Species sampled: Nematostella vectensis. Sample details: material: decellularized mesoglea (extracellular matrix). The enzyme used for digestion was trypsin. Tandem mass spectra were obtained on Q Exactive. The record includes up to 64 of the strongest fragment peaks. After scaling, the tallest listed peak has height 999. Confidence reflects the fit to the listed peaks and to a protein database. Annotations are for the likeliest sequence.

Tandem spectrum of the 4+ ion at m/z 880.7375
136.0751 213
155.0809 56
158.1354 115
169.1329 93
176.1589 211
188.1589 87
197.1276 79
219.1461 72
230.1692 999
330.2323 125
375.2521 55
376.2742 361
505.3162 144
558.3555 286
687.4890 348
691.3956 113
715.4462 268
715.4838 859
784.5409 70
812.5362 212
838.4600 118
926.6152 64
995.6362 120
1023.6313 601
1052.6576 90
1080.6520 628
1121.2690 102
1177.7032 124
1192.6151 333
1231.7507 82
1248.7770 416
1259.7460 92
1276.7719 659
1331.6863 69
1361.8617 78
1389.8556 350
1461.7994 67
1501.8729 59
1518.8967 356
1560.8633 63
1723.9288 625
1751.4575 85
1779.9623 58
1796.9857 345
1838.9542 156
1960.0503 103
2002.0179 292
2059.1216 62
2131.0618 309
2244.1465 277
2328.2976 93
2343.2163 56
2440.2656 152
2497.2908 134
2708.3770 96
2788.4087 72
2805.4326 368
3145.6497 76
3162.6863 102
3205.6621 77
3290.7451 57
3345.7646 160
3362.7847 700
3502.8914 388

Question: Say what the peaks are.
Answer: 376.2742 [y1+ +K(tmt)] | 505.3162 [y2+ +E] | 691.3956 [y3+ +W] | 838.4600 [y4+ +F] | 1192.6151 [y7+ +PQE] | 1461.7994 [y9+ +LR] | 1560.8633 [y10+ +V] | 1723.9288 [y11+ +Y] | 1838.9542 [y12+ +D] | 2002.0179 [y13+ +Y] | 2131.0618 [y14+ +E] | 2244.1465 [y15+ +I] | 2343.2163 [y16+ +V] | 2440.2656 [y17+ +P] | 2497.2908 [y18+ +G] | 2708.3770 [y20+ +PN] | 2805.4326 [y21+ +P] | 3162.6863 [y22+ +K(tmt)] | 715.4838 [b2+ +(tmt)-QK(tmt)] | 812.5362 [b3+ +P] | 1023.6313 [b5+ +PN] | 1080.6520 [b6+ +G] | 1177.7032 [b7+ +P] | 1276.7719 [b8+ +V] | 1389.8556 [b9+ +I] | 1518.8967 [b10+ +E] | 1796.9857 [b12+ +YD] | 1960.0503 [b13+ +Y] | 2059.1216 [b14+ +V] | 2328.2976 [b16+ +LR] | 1331.6863 [y8-NH3+] | 2788.4087 [y21-NH3+] | 3145.6497 [y22-NH3+] | 1259.7460 [b8-NH3+] | 1501.8729 [b10-NH3+] | 1779.9623 [b12-NH3+] | 330.2323 [a1+] | 687.4890 [a2+] | 784.5409 [a3+] | 995.6362 [a5+] | 1052.6576 [a6+] | 1248.7770 [a8+] | 1361.8617 [a9+] | 155.0809 [int(GP)] | 169.1329 [int(PV-CO)] | 197.1276 [int(PV)] | 136.0751 [imm. Y] | 230.1692 [whole tag]

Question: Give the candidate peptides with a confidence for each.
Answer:
1) (tmt)-QK(tmt)PPNGPVIEYDYVLRPQEFWEK(tmt) (99%)